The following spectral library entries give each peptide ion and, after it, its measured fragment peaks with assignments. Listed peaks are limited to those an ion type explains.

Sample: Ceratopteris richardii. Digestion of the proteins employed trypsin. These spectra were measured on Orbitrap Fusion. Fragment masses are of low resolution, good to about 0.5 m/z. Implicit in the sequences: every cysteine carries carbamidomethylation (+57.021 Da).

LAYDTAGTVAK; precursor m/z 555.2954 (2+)
185.1; 125 [b2]
317.1; 21 [y3]
348.1; 59 [b3]
418.1; 29 [y4]
454.3; 130 [y9-H2O^2]
463.1; 483 [b4]
464.2; 38 [b4 isotope]
475.1; 159 [y5]
476.1; 39 [y5 isotope]
564.2; 41 [b5]
617.1; 29 [b6-H2O]
635.0; 104 [b6]
636.0; 37 [b6 isotope]
647.2; 198 [y7]
648.2; 62 [y7 isotope]
762.2; 292 [y8]
763.1; 115 [y8 isotope]
793.2; 23 [b8]
892.2; 34 [b9]
907.3; 56 [y9-H2O]
925.2; 999 [y9]
926.2; 464 [y9 isotope]
945.3; 22 [b10-H2O]
963.2; 28 [b10]
996.2; 92 [y10]
997.2; 56 [y10 isotope]
Assignment confidence: 99%

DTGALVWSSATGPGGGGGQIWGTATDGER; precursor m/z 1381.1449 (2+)
806.4; 523 [y8]
807.4; 212 [y8 isotope]
974.5; 152 [y9-H2O]
992.4; 601 [y9]
993.4; 275 [y9 isotope]
1071.5; 201 [b11-H2O]
1089.5; 143 [b11]
1090.4; 99 [b11 isotope]
1105.5; 243 [y10]
1106.5; 163 [y10 isotope]
1128.6; 150 [b12-H2O]
1152.6; 137 [y24^2]
1290.6; 201 [y12]
1404.7; 181 [y14]
1405.6; 99 [y14 isotope]
1461.7; 106 [y15]
1615.7; 651 [y17]
1616.7; 585 [y17 isotope]
1672.7; 999 [y18]
1673.7; 873 [y18 isotope]
1751.9; 237 [b20-H2O]
1769.8; 190 [b20]
1773.8; 685 [y19]
1774.8; 638 [y19 isotope]
1844.9; 231 [y20]
1931.9; 247 [y21]
1932.9; 219 [y21 isotope]
1955.8; 134 [b21]
1956.9; 167 [b21 isotope]
Assignment confidence: 99%